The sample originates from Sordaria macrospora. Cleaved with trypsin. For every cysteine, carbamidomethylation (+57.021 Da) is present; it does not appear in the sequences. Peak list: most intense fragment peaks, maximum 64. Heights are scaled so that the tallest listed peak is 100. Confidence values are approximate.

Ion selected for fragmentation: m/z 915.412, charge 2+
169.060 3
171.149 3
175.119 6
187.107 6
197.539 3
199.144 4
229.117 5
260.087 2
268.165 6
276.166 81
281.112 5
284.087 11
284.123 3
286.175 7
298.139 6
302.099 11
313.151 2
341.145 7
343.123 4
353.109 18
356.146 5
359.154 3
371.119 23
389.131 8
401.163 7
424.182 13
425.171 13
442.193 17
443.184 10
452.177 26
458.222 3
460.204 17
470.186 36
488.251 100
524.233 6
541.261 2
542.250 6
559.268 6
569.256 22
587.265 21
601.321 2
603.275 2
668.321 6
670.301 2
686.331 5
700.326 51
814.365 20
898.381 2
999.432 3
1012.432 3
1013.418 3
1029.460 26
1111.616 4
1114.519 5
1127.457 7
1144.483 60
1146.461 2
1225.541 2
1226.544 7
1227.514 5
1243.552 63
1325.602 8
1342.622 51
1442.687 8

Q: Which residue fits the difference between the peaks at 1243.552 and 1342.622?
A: Delta = 99.070; match: valine (V) (residue mass 99.068).

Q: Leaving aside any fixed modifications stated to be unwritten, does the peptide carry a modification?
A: No modification to report.

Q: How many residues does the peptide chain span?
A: Number of residues: 17.

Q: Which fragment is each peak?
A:
169.06 b2-H2O
171.15 internal VV-CO
175.12 y1
187.11 internal SV
199.14 internal VV
260.09 internal GDS
268.17 internal SVV-H2O
276.17 y2
284.09 b3-H2O
286.18 internal SVV
302.10 b3
313.15 internal TNP
359.15 internal GDSV
371.12 b4-H2O
389.13 b4
424.18 internal NPDP
470.19 b5-H2O
488.25 y4
559.27 a6
569.26 b6-H2O
587.27 b6
603.28 y5
668.32 b7-H2O
686.33 b7
700.33 y6
814.37 y7
898.38 b9-NH3
999.43 b10-NH3
1012.43 y9-NH3
1029.46 y9
1127.46 y10-NH3
1144.48 y10
1225.54 y11-H2O
1226.54 y11-NH3
1243.55 y11
1325.60 y12-NH3
1342.62 y12

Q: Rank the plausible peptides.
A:
1) EGDSVVVDNTNPDPDTR, 99%

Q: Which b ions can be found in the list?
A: b3, b4, b6 and b7.

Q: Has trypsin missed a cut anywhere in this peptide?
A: No missed cleavages.